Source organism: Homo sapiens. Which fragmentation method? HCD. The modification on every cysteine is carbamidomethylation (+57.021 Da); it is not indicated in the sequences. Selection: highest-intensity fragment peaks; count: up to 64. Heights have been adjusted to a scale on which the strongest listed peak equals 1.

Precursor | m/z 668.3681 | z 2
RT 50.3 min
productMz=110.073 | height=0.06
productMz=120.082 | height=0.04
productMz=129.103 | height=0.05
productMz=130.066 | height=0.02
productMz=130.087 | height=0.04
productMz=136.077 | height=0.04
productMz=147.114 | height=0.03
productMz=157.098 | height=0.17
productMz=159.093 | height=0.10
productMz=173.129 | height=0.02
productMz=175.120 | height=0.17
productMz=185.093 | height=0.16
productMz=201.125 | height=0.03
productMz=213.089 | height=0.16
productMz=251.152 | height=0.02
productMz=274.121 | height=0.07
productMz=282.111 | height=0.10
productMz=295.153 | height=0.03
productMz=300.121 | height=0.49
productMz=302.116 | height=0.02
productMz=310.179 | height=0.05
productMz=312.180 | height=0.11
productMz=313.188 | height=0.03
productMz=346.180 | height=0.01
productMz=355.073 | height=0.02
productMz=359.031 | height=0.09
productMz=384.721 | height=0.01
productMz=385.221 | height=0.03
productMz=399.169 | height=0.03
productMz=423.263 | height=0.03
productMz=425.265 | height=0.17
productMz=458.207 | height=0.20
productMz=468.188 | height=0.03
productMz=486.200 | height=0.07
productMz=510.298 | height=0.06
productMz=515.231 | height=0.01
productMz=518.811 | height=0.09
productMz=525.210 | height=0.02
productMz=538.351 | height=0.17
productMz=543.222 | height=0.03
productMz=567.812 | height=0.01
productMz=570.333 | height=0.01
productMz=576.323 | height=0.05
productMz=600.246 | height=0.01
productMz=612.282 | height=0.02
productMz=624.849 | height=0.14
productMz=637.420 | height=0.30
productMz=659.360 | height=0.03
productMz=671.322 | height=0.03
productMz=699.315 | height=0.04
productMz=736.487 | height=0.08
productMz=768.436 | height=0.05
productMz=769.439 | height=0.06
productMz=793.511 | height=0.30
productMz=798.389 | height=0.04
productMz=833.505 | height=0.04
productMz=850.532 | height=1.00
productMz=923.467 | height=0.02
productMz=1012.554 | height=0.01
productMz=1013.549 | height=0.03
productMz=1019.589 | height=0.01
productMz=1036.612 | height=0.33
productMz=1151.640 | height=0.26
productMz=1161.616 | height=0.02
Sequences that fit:
  SPDWGGVVILHR | almost certain
Mods: none; Formula: C61H94N18O16; Calculated monoisotopic mass: 1334.7095 Da; Error: +9.1 ppm; Protein match: Alanyl-tRNA editing protein Aarsd1 (AARSD1, Q9BTE6); Position in protein: 307-318; Precursor neutral mass: 1334.722 Da; Stretches of unproven order: none
Fragment matches: immonium H at 110.073, a(2) at 157.098, immonium W at 159.093, y(1) at 175.120, b(2) at 185.093, PD internal at 213.089, LH internal at 251.152, DW-CO internal at 274.121, b(3)-H2O at 282.111, y(2)-NH3 at 295.153, b(3) at 300.121, DW internal at 302.116, y(2) at 312.180, GGVV internal at 313.188, PDW internal at 399.169, y(3) at 425.265, a(4) at 458.207, b(4)-H2O at 468.188, b(4) at 486.200, y(9)-NH3++ at 510.298, a(5) at 515.231, y(9)++ at 518.811, b(5)-H2O at 525.210, y(4) at 538.351, b(5) at 543.222, y(10)-NH3++ at 567.812, y(10)++ at 576.323, b(6) at 600.246, PDWGGV internal at 612.282, y(11)++ at 624.849, y(5) at 637.420, p-H2O++ at 659.360, a(7) at 671.322, b(7) at 699.315, y(6) at 736.487, y(7) at 793.511, b(8) at 798.389, y(8)-NH3 at 833.505, y(8) at 850.532, y(9)-NH3 at 1019.589, y(9) at 1036.612, y(10) at 1151.640, b(11) at 1161.616